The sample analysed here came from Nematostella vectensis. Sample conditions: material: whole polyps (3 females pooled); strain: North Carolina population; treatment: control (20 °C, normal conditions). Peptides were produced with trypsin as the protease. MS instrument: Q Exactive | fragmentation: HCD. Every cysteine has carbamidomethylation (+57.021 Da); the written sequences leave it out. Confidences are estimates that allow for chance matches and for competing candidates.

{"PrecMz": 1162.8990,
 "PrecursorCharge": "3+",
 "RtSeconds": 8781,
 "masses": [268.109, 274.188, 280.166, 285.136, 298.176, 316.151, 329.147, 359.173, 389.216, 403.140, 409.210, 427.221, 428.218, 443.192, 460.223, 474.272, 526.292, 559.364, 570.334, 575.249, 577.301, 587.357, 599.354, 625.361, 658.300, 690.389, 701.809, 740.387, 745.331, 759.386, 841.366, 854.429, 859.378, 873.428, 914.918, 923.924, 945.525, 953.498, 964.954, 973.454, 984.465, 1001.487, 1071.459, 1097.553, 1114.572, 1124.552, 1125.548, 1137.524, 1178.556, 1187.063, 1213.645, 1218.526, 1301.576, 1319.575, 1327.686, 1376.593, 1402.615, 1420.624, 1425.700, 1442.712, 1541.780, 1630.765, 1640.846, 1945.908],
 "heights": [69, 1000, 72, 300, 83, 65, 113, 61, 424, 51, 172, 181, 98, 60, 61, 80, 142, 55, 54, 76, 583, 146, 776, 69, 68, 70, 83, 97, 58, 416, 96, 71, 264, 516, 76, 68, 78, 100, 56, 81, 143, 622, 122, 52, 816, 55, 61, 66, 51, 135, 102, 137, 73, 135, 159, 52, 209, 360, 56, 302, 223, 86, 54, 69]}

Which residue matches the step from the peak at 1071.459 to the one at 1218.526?
The peaks are 147.067 apart, matching phenylalanine (F) with residue mass 147.068.

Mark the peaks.
y2 274.188 | y3 389.216 | y5 599.354 | y6 759.386 | y7 873.428 | y8 1001.487 | y9 1114.572 | y10 1213.645 | y11 1327.686 | y12 1442.712 | y13 1541.780 | y14 1640.846 | b2 285.136 | b5 658.300 | b6 745.331 | b7 859.378 | b9 1071.459 | b10 1218.526 | b11 1319.575 | b12 1420.624 | b14 1630.765 | b16++ 923.924 | b17 1945.908 | b17++ 973.454 | b20++ 1137.524 | b21++ 1187.063 | y8-NH3 984.465 | y9-NH3 1097.553 | b7-H2O 841.366 | b12-H2O 1402.615 | b12-H2O++ 701.809 | b16-H2O++ 914.918 | b21-NH3++ 1178.556 | internal-PLS-H2O 280.166 | internal-PLS 298.176 | internal-SEV 316.151 | internal-VDN 329.147 | internal-QNC 403.140 | internal-PLSE 427.221 | internal-VVDN 428.218 | internal-PLSEV 526.292 | internal-PEFSN 575.249 | internal-PLSEVV 625.361

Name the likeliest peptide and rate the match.
FHPEFSNPDFTTPLSEVVDNVIQNCPIDVR - confident, 99%

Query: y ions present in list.
y2, y3, y5, y6, y7, y8, y9, y10, y11, y12, y13 and y14.